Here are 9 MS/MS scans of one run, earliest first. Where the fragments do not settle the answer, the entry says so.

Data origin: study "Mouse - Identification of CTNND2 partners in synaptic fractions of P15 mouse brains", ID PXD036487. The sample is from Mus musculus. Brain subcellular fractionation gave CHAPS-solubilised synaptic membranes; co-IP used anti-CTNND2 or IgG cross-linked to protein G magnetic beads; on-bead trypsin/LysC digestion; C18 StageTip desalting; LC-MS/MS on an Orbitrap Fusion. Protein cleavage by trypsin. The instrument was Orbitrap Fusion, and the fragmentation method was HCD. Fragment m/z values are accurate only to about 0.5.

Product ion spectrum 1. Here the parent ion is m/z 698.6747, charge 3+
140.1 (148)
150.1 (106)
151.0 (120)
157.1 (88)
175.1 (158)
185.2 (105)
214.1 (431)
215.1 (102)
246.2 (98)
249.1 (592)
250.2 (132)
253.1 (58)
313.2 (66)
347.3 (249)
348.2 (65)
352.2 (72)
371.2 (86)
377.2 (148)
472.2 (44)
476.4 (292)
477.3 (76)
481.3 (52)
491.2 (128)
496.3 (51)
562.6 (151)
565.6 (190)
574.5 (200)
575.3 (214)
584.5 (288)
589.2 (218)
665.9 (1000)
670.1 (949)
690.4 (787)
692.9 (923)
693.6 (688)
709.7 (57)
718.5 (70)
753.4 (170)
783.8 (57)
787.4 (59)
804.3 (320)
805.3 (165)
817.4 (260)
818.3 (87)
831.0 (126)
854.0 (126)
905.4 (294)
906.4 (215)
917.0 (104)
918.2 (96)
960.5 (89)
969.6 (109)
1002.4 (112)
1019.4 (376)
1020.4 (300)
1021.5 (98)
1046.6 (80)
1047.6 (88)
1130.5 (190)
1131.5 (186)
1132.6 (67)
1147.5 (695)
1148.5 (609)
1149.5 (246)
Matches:
1. YNRQNQSRESLEQAQSR (near certain)
Modified residues: none | Protein match: Rap guanine nucleotide exchange factor 2 (Rapgef2, Q8CHG7)
Peak identities: y1-H2O = 157.1; y1 = 175.1; y5 or b9 2+ = 589.2; precursor-H2O 3+ = 692.9; y12 2+ = 709.7; y6 = 718.5; b12 2+ = 753.4; b6-NH3 = 787.4; b6 = 804.3; b6 M+1 = 805.3; b13 2+ = 817.4; y14 2+ = 831.0; b15 2+ = 917.0; b16 2+ = 960.5; y9 or b8 = 1047.6

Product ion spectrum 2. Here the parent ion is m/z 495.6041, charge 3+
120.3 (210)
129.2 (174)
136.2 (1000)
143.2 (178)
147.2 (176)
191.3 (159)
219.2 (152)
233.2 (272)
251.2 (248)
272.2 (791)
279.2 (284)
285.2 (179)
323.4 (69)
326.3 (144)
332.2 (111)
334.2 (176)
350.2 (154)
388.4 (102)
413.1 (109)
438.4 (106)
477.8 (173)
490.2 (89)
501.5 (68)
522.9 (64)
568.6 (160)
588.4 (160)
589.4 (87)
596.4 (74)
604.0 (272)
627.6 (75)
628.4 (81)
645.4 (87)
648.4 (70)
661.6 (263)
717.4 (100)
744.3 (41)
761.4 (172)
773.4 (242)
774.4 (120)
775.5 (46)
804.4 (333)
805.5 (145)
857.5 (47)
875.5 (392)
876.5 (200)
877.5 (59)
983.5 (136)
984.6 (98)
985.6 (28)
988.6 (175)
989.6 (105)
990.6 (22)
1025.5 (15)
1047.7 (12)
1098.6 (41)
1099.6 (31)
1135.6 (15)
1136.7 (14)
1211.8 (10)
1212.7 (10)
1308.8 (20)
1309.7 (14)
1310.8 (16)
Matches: none found

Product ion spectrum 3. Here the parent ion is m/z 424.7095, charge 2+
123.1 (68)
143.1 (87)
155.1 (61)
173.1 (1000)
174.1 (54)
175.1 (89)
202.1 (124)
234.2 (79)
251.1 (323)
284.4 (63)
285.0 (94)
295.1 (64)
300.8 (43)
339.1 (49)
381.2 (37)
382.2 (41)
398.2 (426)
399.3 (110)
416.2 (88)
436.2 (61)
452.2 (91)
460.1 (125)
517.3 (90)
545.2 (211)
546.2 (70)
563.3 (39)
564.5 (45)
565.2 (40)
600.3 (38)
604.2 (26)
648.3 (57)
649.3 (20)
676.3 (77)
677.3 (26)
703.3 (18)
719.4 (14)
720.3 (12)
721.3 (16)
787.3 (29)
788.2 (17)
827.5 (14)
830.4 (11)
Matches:
1. DGAGMIQR with an M+1 precursor (likely)
Peak identities: b2-H2O = 155.1; b2 = 173.1; y1 = 175.1; y2-H2O = 285.0; y3-H2O = 398.2; y3-H2O M+1 = 399.3; y3 = 416.2; a6 = 517.3; b6 = 545.2; b6 M+1 = 546.2; y5 = 604.2

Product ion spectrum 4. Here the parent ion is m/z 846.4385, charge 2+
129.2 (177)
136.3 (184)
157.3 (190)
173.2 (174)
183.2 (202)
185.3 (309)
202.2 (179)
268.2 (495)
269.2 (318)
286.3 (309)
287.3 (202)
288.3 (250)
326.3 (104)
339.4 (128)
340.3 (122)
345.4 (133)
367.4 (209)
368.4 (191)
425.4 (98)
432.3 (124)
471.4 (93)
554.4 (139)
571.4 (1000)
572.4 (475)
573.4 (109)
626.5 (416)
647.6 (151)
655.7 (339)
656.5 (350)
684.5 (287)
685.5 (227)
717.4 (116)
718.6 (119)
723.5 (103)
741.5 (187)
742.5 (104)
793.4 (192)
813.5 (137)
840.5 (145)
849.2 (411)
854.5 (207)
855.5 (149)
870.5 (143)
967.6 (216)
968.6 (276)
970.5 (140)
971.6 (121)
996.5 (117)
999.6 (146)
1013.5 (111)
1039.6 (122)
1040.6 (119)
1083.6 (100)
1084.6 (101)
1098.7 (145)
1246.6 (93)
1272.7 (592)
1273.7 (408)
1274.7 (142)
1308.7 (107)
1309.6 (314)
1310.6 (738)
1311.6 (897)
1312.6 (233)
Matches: no reliable match

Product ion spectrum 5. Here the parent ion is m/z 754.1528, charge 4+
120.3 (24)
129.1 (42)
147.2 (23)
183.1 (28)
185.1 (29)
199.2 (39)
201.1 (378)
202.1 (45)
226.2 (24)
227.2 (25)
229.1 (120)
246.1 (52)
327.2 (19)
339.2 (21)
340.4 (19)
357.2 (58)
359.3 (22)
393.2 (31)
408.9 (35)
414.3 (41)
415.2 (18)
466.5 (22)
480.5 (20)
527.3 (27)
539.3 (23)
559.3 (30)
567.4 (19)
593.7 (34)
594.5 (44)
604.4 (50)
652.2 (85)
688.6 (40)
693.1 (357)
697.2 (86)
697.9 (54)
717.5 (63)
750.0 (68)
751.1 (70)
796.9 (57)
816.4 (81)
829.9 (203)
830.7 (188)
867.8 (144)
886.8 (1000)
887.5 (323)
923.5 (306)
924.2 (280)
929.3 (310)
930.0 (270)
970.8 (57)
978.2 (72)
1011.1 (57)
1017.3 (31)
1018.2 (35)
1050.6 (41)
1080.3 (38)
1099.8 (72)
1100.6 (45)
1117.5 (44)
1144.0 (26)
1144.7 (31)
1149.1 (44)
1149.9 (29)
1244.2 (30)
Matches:
1. DLQGLTVEHAIDSFREGETVVLTLKDK (very likely)
Modified residues: none | Protein match: U4/U6.U5 tri-snRNP-associated protein 1 (Sart1, Q9Z315)
Peak identities: immonium F = 120.3; y1-H2O = 129.1; y1 = 147.2; a2 = 201.1; b2 = 229.1; b3-H2O = 339.2; b3 = 357.2; y6 2+ = 359.3; y7 2+ = 408.9; b4 = 414.3; b5 = 527.3; y5 = 604.4; y6 = 717.5; y7 = 816.4; y22 3+ = 829.9; y23 3+ = 867.8; y24 3+ = 886.8; y25 3+ = 929.3; y18 2+ = 1011.1; b20 2+ = 1099.8; b21 2+ = 1149.1; y22 2+ = 1244.2

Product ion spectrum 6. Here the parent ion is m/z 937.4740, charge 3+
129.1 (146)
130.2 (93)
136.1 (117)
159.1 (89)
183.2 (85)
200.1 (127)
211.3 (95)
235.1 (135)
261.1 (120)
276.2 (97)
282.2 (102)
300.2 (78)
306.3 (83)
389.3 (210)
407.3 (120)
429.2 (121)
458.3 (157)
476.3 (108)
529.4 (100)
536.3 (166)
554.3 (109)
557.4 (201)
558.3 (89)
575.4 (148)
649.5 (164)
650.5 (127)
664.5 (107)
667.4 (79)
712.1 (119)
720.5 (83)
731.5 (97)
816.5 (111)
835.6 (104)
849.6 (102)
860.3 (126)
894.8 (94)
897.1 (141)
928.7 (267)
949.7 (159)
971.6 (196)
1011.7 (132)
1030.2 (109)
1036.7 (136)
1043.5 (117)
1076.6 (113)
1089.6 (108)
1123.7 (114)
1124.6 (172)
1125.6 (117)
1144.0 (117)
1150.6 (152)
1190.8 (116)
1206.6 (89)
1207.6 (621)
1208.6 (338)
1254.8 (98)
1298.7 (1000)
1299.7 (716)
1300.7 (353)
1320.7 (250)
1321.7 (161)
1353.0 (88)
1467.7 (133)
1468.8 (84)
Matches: no confident match

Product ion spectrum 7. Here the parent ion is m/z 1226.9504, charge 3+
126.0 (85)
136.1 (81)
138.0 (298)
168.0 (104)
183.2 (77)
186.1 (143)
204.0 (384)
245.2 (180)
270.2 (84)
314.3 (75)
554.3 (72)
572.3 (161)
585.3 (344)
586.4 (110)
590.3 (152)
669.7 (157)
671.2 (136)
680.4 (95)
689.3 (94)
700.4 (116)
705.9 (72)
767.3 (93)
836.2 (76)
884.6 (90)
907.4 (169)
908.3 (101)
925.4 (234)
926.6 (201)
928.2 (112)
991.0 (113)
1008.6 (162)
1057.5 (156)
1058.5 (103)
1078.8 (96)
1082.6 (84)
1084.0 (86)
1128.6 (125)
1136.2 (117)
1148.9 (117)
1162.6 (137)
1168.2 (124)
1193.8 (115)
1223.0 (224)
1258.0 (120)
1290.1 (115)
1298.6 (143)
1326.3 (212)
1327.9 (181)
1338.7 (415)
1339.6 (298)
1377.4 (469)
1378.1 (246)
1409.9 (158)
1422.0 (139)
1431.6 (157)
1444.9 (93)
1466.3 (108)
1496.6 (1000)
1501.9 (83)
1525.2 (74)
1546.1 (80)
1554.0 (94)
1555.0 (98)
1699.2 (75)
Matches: no peptide assigned

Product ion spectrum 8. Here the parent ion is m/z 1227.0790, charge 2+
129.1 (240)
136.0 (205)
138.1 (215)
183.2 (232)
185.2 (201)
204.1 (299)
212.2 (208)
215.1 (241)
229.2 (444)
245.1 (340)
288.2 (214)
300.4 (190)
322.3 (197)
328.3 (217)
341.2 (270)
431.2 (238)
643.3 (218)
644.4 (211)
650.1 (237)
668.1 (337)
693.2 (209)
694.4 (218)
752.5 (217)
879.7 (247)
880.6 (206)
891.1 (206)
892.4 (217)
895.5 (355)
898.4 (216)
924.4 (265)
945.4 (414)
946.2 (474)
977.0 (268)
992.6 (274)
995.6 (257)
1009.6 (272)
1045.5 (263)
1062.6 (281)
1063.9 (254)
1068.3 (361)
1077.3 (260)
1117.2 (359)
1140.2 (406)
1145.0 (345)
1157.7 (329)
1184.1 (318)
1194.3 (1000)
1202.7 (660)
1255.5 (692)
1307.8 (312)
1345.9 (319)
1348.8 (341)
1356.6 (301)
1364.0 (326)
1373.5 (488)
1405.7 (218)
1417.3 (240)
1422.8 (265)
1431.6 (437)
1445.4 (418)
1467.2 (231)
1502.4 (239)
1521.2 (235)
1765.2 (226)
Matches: not identified

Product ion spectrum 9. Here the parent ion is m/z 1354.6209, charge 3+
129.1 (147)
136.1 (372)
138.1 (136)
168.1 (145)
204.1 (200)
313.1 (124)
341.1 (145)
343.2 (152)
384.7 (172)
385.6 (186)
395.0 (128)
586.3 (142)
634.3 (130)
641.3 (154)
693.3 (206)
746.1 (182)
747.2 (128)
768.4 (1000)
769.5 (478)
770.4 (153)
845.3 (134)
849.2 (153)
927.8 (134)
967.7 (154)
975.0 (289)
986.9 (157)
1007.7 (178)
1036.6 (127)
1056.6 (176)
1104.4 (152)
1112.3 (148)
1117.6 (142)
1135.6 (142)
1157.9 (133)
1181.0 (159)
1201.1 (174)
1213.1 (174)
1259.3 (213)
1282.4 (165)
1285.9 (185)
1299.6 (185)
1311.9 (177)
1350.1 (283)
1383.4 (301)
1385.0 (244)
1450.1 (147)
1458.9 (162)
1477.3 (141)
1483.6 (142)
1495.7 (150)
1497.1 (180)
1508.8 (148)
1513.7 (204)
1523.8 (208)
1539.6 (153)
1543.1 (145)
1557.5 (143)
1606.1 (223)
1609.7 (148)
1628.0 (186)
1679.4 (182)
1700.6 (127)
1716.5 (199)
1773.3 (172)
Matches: unidentified